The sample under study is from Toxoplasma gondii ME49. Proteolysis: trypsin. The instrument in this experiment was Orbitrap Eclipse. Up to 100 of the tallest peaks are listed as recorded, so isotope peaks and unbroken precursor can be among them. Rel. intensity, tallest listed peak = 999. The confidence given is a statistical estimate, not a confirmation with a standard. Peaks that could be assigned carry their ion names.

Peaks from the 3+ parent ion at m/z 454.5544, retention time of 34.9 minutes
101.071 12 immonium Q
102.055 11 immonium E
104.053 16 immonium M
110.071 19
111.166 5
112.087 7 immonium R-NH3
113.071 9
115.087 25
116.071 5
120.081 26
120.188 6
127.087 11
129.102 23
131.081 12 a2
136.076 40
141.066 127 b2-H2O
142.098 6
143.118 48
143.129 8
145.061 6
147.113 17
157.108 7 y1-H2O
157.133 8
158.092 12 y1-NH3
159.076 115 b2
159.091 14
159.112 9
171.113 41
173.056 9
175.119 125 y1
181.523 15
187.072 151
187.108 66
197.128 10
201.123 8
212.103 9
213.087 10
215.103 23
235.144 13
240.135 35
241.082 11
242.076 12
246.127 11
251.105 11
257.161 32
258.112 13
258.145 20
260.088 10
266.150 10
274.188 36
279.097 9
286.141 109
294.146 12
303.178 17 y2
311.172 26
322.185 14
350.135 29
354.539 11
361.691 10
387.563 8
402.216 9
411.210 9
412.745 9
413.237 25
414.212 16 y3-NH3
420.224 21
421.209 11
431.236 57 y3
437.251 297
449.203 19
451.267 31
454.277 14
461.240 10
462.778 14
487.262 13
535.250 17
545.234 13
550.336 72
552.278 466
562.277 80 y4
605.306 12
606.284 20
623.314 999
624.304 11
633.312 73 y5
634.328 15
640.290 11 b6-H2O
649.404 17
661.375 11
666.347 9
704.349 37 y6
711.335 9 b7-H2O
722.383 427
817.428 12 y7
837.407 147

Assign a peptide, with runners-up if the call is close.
{"GTQEELAAMQQR": "secure"}
Further peaks fit a co-eluting peptide: ADVADYVR, charge 2, m/z 454.73; its peaks: b2 187.072, y2 274.188, b3 286.141, y3 437.251, y4 552.278, y5 623.314, y6 722.383, y7 837.407